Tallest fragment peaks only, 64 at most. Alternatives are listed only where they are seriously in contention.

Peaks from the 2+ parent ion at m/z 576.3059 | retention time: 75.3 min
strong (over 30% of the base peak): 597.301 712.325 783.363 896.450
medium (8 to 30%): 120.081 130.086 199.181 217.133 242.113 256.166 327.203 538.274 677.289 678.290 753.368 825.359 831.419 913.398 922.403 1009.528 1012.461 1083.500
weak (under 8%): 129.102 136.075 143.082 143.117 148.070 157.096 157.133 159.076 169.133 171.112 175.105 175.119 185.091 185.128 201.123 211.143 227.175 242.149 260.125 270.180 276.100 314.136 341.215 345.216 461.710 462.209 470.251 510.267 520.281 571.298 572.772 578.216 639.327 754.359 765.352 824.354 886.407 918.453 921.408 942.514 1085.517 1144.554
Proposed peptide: AAIIADSSTFR
Confidence: 99%
Modified residues: none; Mass error: -0.9 ppm; Bonds covered: 7 of 10; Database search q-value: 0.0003; Taxon: Homo sapiens; Residues whose order the peaks leave open: S8-F10
Assignments: y1 175.119, y4 510.267, y5 597.301, y6 712.325, y7 783.363, y8 896.450, y9 1009.528, b2 143.082, b3 256.166, y7-18 765.352, int. AI-28 157.133, int. AI 185.128, int. II-28 199.181, int. II 227.175, imm. F 120.081
Probable second peptide in the scan: TGFSTSPESPYTHWK/3 at m/z 575.60, with b2 159.076, y3 470.251, y4 571.298, y6 831.419, y7 918.453

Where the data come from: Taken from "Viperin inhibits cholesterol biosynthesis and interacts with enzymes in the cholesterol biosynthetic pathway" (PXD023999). The sample was taken from Homo sapiens. The study asks how the antiviral protein viperin affects cholesterol biosynthesis and which proteins it binds. FLAG-tagged viperin or empty vector was expressed in HEK293T cells, and anti-FLAG immunoprecipitates were analysed by label-free proteomics in triplicate to define the viperin interactome. The protease here was trypsin. Recorded with HCD fragmentation (instrument: Orbitrap Fusion).